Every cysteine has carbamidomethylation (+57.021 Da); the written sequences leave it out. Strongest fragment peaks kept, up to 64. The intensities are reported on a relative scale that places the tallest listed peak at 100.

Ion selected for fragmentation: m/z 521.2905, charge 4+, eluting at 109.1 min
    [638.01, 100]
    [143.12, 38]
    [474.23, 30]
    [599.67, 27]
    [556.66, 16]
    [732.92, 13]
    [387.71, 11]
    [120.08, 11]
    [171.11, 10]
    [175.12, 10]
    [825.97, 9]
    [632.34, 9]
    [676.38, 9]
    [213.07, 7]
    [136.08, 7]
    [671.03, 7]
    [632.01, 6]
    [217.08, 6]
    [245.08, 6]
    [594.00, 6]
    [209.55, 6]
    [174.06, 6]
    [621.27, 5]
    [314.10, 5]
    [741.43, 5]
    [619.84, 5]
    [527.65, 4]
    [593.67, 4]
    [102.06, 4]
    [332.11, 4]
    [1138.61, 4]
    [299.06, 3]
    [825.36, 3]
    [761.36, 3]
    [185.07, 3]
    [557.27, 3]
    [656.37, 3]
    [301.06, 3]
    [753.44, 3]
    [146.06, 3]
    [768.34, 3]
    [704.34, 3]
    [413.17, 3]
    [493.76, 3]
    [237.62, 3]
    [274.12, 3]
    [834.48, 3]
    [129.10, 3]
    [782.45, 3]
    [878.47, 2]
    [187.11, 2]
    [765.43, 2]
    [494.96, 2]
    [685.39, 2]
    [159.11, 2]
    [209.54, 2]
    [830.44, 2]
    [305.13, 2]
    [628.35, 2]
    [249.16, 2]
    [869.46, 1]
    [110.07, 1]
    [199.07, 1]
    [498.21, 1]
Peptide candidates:
- AVDESVLLLRPDRELSNR: 99%
Mods: none; Elemental formula: C88H152N28O30; Error: +4.8 ppm; Explained intensity: 65%; Cleavages seen: 11 of 17; Measured neutral mass: 2081.133 Da
Identified fragments: [(102.06, "imm. E"), (143.12, "a2"), (159.11, "internal SV-CO"), (171.11, "b2"), (175.12, "y1"), (187.11, "internal SV"), (199.07, "internal ES-H2O"), (217.08, "internal ES"), (245.08, "internal DE"), (314.10, "internal DES-H2O"), (332.11, "internal DES"), (387.71, "y6++"), (493.76, "y8++"), (527.65, "y13+++"), (556.66, "y14+++"), (599.67, "y15+++"), (619.84, "y10-NH3++"), (628.35, "y10++"), (638.01, "y16+++"), (671.03, "y17+++"), (676.38, "y11-NH3++"), (732.92, "b13++"), (741.43, "y12++"), (782.45, "y13-NH3++"), (825.97, "y14-NH3++"), (834.48, "y14++")]

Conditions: The sample was obtained from Homo sapiens. Sample details: material: stimulated saliva; extract: LysC and trypsin digest; method: nano-LC C18 reversed phase, Q Exactive HF, top12 DDA HCD. The sample was digested using trypsin. Fragmentation method: HCD.